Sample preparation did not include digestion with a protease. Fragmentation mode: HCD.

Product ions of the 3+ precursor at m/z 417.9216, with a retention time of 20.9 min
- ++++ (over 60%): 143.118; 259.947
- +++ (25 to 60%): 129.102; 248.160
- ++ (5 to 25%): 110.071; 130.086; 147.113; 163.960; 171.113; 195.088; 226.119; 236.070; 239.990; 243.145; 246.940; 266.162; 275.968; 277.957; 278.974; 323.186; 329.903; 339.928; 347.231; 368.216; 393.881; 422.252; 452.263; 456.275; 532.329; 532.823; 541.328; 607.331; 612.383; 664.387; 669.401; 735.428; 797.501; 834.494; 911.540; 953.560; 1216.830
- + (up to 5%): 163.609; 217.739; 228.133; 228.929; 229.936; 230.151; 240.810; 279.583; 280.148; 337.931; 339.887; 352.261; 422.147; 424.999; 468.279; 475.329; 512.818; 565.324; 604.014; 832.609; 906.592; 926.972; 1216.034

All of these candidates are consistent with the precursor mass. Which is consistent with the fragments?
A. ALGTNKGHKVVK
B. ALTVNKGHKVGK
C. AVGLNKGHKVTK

AVGLNKGHKVTK, option C.

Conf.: very strong, 99%
Matched peaks: y1 (147.113) | y2 (248.160) | y3 (347.231) | y4 (475.329) | y5 (612.383) | y6 (669.401) | y7 (797.501) | y8 (911.540) | y8²⁺ (456.275) | y9²⁺ (512.818) | y10²⁺ (541.328) | b2 (171.113) | b3 (228.133) | y1-H2O (129.102) | y1-NH3 (130.086) | y2-H2O (230.151) | y10-H2O²⁺ (532.329) | a2 (143.118) | int. GH (195.088) | int. NK (243.145) | int. HK (266.162) | int. GHKV (422.252) | immonium H (110.071)